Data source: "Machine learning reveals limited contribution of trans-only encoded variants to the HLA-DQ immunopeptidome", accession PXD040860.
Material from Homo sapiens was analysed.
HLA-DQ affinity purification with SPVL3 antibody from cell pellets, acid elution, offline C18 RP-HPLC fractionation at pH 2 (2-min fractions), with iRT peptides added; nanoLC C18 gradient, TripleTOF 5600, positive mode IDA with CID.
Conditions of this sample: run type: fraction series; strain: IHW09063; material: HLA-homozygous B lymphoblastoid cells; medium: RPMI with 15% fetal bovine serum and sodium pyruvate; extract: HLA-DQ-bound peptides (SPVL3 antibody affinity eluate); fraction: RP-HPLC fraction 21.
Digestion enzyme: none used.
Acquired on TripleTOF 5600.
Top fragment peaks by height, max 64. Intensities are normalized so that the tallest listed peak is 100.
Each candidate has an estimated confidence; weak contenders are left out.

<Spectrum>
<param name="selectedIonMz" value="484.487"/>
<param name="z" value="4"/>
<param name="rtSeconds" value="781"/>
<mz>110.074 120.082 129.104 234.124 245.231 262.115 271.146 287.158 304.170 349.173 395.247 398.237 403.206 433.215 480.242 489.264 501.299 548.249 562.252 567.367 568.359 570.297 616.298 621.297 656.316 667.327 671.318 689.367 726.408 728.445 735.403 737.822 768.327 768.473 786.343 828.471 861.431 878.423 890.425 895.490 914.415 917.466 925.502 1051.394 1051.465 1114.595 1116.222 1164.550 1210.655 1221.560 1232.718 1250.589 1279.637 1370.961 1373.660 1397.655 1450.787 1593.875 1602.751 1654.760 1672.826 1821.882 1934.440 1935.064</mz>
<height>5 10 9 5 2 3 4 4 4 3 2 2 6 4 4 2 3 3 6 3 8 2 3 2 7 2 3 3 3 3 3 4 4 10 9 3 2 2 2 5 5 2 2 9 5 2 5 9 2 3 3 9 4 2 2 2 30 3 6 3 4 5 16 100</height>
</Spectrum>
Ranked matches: {"NFAKYFLHQSHEERE": "near certain"}
Molecular formula: C87H123N25O26; Share of listed intensity explained: 23%; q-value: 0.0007; Source protein: Ferritin heavy chain (FTH1, P02794); Position in protein: 51-65; Organism: Homo sapiens; Neutral mass: 1933.919 Da
Annotation: F immonium at 120.082, y6 at 786.343, y9 at 1164.550, y10++ at 656.316, y4 at 562.252, y12 at 1602.751, a2 at 234.124, y7 at 914.415, y8 at 1051.465, H immonium at 110.074, y2 at 304.170, y3 at 433.215, y11++ at 737.822, parent-NH3++++ at 480.242, y6-H2O at 768.327, b2 at 262.115, b11 at 1373.660